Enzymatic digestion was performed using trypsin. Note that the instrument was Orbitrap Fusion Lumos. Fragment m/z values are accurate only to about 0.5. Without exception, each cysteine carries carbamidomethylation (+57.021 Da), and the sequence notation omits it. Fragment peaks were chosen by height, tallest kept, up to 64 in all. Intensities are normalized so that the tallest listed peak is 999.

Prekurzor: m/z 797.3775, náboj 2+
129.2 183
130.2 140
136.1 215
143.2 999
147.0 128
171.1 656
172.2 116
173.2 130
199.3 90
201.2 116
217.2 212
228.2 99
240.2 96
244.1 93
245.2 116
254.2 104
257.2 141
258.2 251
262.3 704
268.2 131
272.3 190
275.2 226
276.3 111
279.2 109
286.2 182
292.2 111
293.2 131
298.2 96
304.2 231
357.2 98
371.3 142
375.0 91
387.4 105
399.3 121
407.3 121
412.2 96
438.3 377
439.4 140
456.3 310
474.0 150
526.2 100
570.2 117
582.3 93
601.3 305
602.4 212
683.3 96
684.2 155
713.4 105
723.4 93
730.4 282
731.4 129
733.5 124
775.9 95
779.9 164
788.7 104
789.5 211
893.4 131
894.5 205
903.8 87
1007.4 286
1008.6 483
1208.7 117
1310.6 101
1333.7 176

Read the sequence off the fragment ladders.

The neutral mass calculated from the precursor m/z 797.3775 and charge 2+ is 1592.740 Da.

y ladder from the C-terminus, baseline water + proton = 19.018:
y1 147.0: +128.0 = K/Q
y2 275.2: +128.2 = K/Q
y3 438.3: +163.1 = Y
y4 601.3: +163.0 = Y
y5 730.4: +129.1 = E
y6 893.4: +163.0 = Y
y7 1007.4: +114.0 = N
From the end of the y ladder to the whole peptide (MH+): 586.3 = a gap, not read here

With a proton (1.007) as the starting point, the b ladder from the N-terminus reads:
b2 171.1: +170.1 = a gap (could be A + V, or G + L/I, in either order)
b3 272.3: +101.2 = T

From b 272.3, y 1007.4 and the neutral mass: 315.1 = a gap (could be E + W, in either order)

Reading, N- to C-terminus: <170.1>T<315.1>NYEYY(K/Q)(K/Q) (unresolved stretches are given as masses).

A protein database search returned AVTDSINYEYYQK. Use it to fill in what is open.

170.1: AV, 170.106 by calculation
315.1: DSI, 315.143 by calculation
Total: 1592.736 Da calculated, 1592.740 Da from the precursor.

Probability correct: 99%
Peak assignments: {"Y immonium": 136.1, "a2": 143.2, "y1": 147.0, "b2": 171.1, "a3": 244.1, "b3-H2O": 254.2, "y2-H2O": 257.2, "y2-NH3": 258.2, "b3": 272.3, "y2": 275.2, "y3": 438.3, "y3 M+1": 439.4, "b5-H2O": 456.3, "y4": 601.3, "b7-H2O": 683.3, "y5": 730.4, "y5 M+1": 731.4, "y6": 893.4, "y7": 1007.4}